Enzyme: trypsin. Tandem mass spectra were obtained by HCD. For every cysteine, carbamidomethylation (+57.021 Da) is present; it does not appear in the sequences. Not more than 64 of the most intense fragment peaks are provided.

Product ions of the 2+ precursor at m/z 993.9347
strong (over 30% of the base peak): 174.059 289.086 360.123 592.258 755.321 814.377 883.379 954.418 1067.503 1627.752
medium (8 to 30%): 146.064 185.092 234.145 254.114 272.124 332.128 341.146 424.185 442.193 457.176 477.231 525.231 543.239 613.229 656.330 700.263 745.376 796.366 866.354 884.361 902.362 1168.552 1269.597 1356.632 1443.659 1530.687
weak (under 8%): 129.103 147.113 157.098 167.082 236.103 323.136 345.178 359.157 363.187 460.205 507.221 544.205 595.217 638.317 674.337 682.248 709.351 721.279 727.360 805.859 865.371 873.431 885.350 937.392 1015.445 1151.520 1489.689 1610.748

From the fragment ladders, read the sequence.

In neutral form, the 2+ precursor at m/z 993.9347 has a mass of 1985.855 Da.

y ions: C-terminus first, starting mass water plus a proton (19.018):
y1 147.113: +128.095 = K
y2 234.145: +87.032 = S
y3 363.187: +129.042 = E
y4 477.231: +114.044 = N
y5 592.258: +115.027 = D
y6 755.321: +163.063 = Y
y7 883.379: +128.058 = Q
y8 954.418: +71.039 = A
y9 1067.503: +113.085 = L/I
y10 1168.552: +101.049 = T
y11 1269.597: +101.045 = T
y12 1356.632: +87.035 = S
y13 1443.659: +87.027 = S
y14 1530.687: +87.028 = S
y15 1627.752: +97.065 = P
What remains between the final y ion and the whole peptide (MH+)? 359.11 = an open gap

We read the b series from the N-terminus, starting from a proton (1.007):
b1 174.059: +173.052 = M with the terminal +42.01
b2 289.086: +115.027 = D
b3 360.123: +71.037 = A
b4 457.176: +97.053 = P
b5 544.205: +87.029 = S

Match: [Acetyl]-MDAPSSSTTLAQYDNESK, calculated mass 1985.852 Da. These steps cannot tell L from I.

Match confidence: firm, 99%
Matched peaks: 289.086 b_2 | 954.418 y_8 | 360.123 b_3 | 755.321 y_6 | 814.377 y_15++ | 883.379 y_7 | 1627.752 y_15 | 174.059 b_1 | 1067.503 y_9 | 592.258 y_5 | 1168.552 y_10 | 477.231 y_4 | 254.114 int PSS-H2O | 1269.597 y_11 | 1356.632 y_12 | 332.128 a_3 | 866.354 y_7-NH3 | 234.145 y_2 | 1443.659 y_13 | 613.229 b_6-H2O | 700.263 b_7-H2O | 185.092 int PS | 146.064 a_1 | 457.176 b_4 | 272.124 int PSS | 1530.687 y_14 | 902.362 b_9-H2O | 805.859 y_15-NH3++ | 157.098 int PS-CO | 865.371 y_7-H2O | 1151.520 y_10-NH3 | 359.157 int PSSS | 460.205 y_4-NH3 | 937.392 y_8-NH3 | 544.205 b_5 | 1015.445 b_10-H2O | 345.178 y_3-H2O | 363.187 y_3 | 147.113 y_1 | 167.082 int PS-H2O | 129.103 y_1-H2O